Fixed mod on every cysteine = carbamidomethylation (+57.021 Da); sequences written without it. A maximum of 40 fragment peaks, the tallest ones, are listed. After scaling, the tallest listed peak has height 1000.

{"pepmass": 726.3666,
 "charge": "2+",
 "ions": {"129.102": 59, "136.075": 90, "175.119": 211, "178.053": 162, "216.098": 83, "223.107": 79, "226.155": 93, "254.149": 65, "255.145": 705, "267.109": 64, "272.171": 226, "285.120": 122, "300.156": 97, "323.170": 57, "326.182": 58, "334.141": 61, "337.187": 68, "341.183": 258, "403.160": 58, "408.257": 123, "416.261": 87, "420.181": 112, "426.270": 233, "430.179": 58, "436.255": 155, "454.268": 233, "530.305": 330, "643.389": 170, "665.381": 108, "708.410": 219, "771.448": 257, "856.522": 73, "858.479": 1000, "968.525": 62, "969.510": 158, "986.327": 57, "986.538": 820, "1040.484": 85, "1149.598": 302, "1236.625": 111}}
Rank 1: GGTSYQSQINQIR (prob. 0.99)
Formula: C60H98N20O22
Theoretical neutral mass: 1450.7165 Da
Mass error: +1.5 ppm
Bonds covered: 9 of 12
Observed mass: 1450.719 Da
Peptide ends: one end was not made by the enzyme
Stretches of unproven order: G1-T3, Q11-I12
Ions assigned:
136.075,imm. Y
175.119,y1
216.098,b3
285.120,b4-H2O
416.261,y3
530.305,y4
643.389,y5
771.448,y6
858.479,y7
968.525,y8-H2O
969.510,y8-NH3
986.538,y8
1149.598,y9
1236.625,y10

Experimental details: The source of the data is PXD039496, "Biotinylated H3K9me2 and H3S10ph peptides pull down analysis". Organism of origin: Mus musculus. Sample details: strain: EGFP-SSC cell line; material: spermatogonial stem cell lysate; treatment: H3K9me2 peptide bait; time: 48 h differentiation co-culture; extract: biotin-streptavidin peptide pull-down, on-bead digest. The enzyme used for digestion was trypsin. Data acquired on Orbitrap Fusion Lumos. Processing: isotope clusters collapsed and converted to charge 1; other peaks left as measured.